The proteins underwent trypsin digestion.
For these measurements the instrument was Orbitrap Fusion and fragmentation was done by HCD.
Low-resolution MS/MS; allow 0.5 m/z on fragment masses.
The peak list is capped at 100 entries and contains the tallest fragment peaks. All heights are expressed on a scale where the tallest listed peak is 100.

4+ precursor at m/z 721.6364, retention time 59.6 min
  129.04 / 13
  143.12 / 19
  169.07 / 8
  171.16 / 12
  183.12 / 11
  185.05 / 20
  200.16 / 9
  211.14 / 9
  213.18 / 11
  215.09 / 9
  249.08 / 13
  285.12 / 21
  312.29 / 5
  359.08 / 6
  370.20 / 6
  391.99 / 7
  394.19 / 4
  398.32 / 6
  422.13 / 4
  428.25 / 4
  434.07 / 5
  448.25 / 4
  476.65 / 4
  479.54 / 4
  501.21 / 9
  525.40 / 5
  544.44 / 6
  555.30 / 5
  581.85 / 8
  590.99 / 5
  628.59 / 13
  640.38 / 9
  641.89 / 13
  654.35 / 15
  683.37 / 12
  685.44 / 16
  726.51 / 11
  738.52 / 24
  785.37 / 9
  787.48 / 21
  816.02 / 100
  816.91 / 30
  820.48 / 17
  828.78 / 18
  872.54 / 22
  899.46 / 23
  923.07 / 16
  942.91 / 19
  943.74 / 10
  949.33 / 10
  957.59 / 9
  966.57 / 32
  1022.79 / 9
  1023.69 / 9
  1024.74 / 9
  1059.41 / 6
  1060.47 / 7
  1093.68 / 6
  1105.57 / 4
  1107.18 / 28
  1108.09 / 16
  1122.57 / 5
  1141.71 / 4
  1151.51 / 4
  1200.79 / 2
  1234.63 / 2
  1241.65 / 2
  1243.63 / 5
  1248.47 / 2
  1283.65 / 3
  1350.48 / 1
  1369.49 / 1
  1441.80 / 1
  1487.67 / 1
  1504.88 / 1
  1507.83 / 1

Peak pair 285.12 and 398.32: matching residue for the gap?
They sit 113.20 apart, and that matches leucine or isoleucine (L/I) (residue mass 113.08).

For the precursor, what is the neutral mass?
From (m/z − 1.00728) × 4 we get 2882.516 Da.

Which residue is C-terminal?
Lysine, K.

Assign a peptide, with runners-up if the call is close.
GLNLDGTPALSTLGGFSPASKPSSPREVK (99%)

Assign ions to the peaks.
816.02: y16^2+
966.57: y19^2+
1107.18: y22^2+
738.52: y22^3+
899.46: y8
872.54: y17^2+
285.12: b3
787.48: y15^2+
143.12: a2 or b3^2+
942.91: y28^3+
685.44: y13^2+
923.07: y18^2+
654.35: b7-NH3
129.04: y1-H2O
628.59: y5
641.89: y12^2+
171.16: b2
957.59: y19-H2O^2+
785.37: y7-NH3 or y24-H2O^3+
544.44: y16^3+
370.20: a4
398.32: b4
1243.63: y25^2+
525.40: y15^3+
1122.57: b12-H2O